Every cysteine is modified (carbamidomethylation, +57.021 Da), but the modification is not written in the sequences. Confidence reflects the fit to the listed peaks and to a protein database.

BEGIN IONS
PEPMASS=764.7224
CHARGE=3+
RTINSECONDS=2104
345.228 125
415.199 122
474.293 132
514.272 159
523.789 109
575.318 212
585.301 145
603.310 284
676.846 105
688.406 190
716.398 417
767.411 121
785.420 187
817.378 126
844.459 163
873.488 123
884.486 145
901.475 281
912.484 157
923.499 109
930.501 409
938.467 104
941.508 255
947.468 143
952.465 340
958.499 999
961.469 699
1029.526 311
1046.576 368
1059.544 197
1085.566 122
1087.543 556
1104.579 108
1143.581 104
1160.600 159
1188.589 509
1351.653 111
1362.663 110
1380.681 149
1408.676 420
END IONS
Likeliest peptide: LIGSPPGYVGYTEGGQLT(fo)EAVR, probability 85%; else none of these, probability 15%
Error: +0.9 ppm; Explained intensity: 64%; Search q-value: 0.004
Identified fragments: 345.228 (y3), 415.199 (int PPGY), 585.301 (y5-H2O), 603.310 (y5), 716.398 (y6), 767.411 (b8-H2O), 785.420 (b8), 844.459 (y7), 884.486 (b9), 901.475 (y8), 923.499 (b10-H2O), 941.508 (b10), 952.465 (y18-H2O 2+), 958.499 (y9), 961.469 (y18 2+), 1087.543 (y10), 1104.579 (b11), 1188.589 (y11), 1351.653 (y12), 1408.676 (y13)

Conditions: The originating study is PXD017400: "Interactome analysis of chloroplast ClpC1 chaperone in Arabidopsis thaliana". Species of origin: Arabidopsis thaliana. The protease here was trypsin. MS used: Q Exactive.